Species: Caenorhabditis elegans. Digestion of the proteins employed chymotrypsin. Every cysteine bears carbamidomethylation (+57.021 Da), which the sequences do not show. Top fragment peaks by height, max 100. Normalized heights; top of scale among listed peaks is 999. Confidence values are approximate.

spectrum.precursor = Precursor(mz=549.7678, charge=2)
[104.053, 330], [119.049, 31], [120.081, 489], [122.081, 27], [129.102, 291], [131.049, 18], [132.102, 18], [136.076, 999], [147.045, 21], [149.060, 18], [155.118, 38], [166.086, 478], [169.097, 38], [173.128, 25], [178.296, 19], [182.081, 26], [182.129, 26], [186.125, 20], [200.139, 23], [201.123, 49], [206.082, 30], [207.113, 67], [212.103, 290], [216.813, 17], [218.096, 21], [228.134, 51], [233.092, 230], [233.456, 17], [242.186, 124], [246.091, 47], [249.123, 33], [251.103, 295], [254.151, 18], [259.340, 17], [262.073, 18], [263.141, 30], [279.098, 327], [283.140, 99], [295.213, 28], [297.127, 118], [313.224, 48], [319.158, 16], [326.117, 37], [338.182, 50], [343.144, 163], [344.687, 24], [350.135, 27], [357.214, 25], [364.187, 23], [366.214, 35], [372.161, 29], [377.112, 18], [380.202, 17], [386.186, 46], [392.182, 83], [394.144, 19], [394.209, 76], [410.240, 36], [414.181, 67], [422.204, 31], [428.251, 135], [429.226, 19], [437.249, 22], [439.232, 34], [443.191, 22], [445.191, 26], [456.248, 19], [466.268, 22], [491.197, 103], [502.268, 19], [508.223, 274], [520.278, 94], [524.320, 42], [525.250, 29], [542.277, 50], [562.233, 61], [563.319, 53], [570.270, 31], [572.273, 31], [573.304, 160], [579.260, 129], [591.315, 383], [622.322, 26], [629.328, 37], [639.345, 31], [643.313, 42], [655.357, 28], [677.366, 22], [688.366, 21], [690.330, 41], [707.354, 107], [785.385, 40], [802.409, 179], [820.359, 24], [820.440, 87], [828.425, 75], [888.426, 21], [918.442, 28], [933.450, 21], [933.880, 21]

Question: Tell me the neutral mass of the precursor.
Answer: Take the m/z, subtract 1.00728, multiply what remains by 2, and you get 1097.521 Da.

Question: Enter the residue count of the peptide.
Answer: 9 amino acid residues.

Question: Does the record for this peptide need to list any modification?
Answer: No, none to report.

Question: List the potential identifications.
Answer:
- YDIKAPNMF - secure

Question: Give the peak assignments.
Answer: {"imm. M": 104.053, "imm. F": 120.081, "imm. Y": 136.076, "y1": 166.086, "internal AP": 169.097, "internal KA": 200.139, "internal PN": 212.103, "internal NM-28": 218.096, "internal IK": 242.186, "internal NM": 246.091, "a2": 251.103, "b2": 279.098, "internal APN": 283.140, "y2": 297.127, "internal IKA": 313.224, "internal PNM": 343.144, "b6^2+": 344.687, "internal DIK": 357.214, "a3": 364.187, "b3": 392.182, "y3-17": 394.144, "internal APNM": 414.181, "internal DIKA": 428.251, "y4-17": 491.197, "b4-18": 502.268, "y4": 508.223, "b4": 520.278, "y5-17": 562.233, "a5": 563.319, "b5-18": 573.304, "y5": 579.260, "b5": 591.315, "b6": 688.366, "y6-17": 690.330, "y6": 707.354, "b7-17": 785.385, "b7": 802.409, "y7": 820.440, "y8-17": 918.442, "b8": 933.450}

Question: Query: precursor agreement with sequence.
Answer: m/z (calc) = 549.7681; error = -0.5 ppm.